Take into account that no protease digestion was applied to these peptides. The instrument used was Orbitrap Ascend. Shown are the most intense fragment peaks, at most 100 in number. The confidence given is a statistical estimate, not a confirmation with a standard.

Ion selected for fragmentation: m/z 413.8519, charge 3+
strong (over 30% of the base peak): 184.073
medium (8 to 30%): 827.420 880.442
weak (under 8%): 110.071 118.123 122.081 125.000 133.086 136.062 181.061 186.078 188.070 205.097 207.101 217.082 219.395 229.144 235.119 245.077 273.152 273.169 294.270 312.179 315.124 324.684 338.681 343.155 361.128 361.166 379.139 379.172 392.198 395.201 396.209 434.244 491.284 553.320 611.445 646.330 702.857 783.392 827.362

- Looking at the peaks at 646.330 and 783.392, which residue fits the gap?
  Measured gap 137.062 versus residue mass 137.059: a match to histidine (H).

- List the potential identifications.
  DEDPHDRAVW
Certainty: 99%
Alternative assignments: -

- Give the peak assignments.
  205.097 -> y1, 646.330 -> y5, 783.392 -> y6, 392.198 -> y6²⁺, 880.442 -> y7, 245.077 -> b2, 217.082 -> a2, 110.071 -> imm. H